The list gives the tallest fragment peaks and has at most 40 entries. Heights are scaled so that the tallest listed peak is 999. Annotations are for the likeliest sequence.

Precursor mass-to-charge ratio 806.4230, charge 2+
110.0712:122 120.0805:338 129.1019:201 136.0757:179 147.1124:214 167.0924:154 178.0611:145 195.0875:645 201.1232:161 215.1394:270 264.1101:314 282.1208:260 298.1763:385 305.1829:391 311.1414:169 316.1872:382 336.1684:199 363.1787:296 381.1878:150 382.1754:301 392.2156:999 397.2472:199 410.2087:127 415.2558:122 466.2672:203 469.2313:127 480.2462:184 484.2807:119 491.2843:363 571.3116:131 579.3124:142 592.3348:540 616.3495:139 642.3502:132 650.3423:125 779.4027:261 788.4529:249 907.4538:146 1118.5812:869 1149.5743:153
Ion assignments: 110.0712 is imm. H; 120.0805 is imm. F; 129.1019 is y1-H2O; 147.1124 is y1; 167.0924 is a2; 195.0875 is b2; 264.1101 is b3-H2O; 282.1208 is b3; 363.1787 is b4-H2O; 381.1878 is b4; 397.2472 is SVLP internal; 469.2313 is PLEE internal; 480.2462 is y4; 579.3124 is y5; 650.3423 is y6; 779.4027 is y7; 1118.5812 is y10
Ranking:
1. GHSVLPLEEAVEGFK (99%)
Chemical formula: C73H114N18O23
Monoisotopic mass: 1610.8304 Da
Mass error: +0.6 ppm
Share of listed intensity explained: 43%
Bonds covered: 9 of 14
Observed mass: 1610.831 Da

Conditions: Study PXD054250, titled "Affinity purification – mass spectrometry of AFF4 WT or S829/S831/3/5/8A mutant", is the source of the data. In terms of species, the sample is from Homo sapiens. Sample conditions: strain: HEK293T; material: cells; treatment: insulin; dose: 100 nM; time: 30 min; extract: anti-FLAG immunoprecipitation. Digestion enzyme: trypsin. The spectra were recorded on Orbitrap Fusion Lumos. Processing: isotope clusters collapsed and converted to charge 1; other peaks left as measured.